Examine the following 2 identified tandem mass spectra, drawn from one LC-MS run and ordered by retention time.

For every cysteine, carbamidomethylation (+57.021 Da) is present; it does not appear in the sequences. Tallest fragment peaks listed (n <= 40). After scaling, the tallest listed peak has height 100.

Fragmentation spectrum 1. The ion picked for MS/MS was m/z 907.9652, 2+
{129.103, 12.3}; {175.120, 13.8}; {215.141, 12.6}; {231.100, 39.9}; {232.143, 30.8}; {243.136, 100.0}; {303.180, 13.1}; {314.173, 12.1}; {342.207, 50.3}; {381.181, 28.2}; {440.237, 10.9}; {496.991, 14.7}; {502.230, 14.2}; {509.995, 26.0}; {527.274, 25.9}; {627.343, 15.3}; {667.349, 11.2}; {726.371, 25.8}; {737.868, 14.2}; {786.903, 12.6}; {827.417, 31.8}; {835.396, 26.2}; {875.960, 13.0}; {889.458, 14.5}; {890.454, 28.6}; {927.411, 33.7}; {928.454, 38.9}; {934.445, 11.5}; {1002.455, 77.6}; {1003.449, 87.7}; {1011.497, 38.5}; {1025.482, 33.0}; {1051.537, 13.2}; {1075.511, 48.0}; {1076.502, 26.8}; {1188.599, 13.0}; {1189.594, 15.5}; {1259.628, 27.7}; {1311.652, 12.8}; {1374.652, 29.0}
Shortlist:
1. IEVVDAIM[+15.9949]TTAQSHQR (prob. 0.99)
Theoretical neutral mass: 1813.8992 Da; Explained intensity: 46%; Precursor neutral mass: 1813.916 Da
Fragment annotation: {"y1": 175.120, "a2": 215.141, "b2": 243.136, "y2": 303.180, "int VVD": 314.173, "b3": 342.207, "y3": 440.237, "y4": 527.274, "b6": 627.343, "y6": 726.371, "y14 2+": 786.903, "y7": 827.417, "p-CH4SO 2+": 875.960, "y8": 928.454, "y9": 1075.511, "y10": 1188.599, "y10 isotope": 1189.594, "y11": 1259.628, "y12": 1374.652}

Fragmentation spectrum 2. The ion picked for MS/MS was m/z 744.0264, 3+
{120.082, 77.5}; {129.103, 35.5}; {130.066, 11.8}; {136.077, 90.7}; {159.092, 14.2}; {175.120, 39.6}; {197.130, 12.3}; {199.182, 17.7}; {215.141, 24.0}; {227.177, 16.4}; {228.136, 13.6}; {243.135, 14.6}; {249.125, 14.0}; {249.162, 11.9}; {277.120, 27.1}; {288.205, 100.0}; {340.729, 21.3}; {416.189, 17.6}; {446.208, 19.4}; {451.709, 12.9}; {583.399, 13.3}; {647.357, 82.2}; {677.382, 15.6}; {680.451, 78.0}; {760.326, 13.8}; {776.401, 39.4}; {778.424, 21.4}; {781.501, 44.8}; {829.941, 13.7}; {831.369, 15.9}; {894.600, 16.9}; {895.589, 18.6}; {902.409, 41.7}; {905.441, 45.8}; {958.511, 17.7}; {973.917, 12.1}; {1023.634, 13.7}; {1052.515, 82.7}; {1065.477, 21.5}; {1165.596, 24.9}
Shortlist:
1. M[+15.9949]GGLAAGADAAYIFEEPFDIR (prob. 0.99)
Theoretical neutral mass: 2229.0412 Da; Explained intensity: 61%; Precursor neutral mass: 2229.057 Da
Fragment annotation: {"immonium F": 120.082, "immonium Y": 136.077, "y1": 175.120, "int GGL": 228.136, "int FE-CO": 249.125, "int FE": 277.120, "y2": 288.205, "b5": 446.208, "y5": 647.357, "b9": 760.326, "y6": 776.401, "b10": 831.369, "b11": 902.409, "y7": 905.441, "y8": 1052.515, "b12": 1065.477, "y9": 1165.596}

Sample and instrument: The sample derives from Homo sapiens. Fragmentation mode: HCD.